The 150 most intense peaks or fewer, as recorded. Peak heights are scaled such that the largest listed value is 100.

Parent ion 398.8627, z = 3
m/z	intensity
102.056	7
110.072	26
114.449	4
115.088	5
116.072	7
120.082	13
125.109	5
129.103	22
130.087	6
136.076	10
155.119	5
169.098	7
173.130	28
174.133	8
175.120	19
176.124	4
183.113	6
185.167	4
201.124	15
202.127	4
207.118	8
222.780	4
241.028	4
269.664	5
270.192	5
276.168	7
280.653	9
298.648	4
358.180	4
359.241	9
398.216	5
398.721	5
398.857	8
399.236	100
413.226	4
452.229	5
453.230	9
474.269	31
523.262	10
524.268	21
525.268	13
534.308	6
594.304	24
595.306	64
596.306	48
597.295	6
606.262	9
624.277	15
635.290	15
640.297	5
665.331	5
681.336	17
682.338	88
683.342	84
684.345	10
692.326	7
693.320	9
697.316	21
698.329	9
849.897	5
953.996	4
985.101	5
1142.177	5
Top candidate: AREYDFHTR
Match confidence: 99%
Mass error: +7.1 ppm
Neutral mass: 1193.566 Da
Stretches of unproven order: A1-D5
Fragment matches:
  102.056 E immonium
  110.072 H immonium
  120.082 F immonium
  136.076 Y immonium
  175.120 y1
  176.124 y1 isotope
  207.118 y3^2+
  276.168 y2
  280.653 y4^2+
  413.226 y3
  635.290 b5
Apparently also in the isolation window: LSAANYR, 2+, precursor 397.71. Ions: b2 201.124, y3 452.229, y4 523.262, y5 594.304, y6 681.336

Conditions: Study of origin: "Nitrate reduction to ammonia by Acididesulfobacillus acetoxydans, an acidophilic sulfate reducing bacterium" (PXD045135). The biological material was derived from Acididesulfobacillus acetoxydans. Experimental condition: strain: DSM 29876; material: cells; medium: anoxic basal medium with glycerol and yeast extract; time: mid-exponential phase; treatment: nitrate as electron acceptor (20 mM nitrate). Digestion protease: trypsin. How were the spectra acquired? On Orbitrap Exploris 480, using HCD.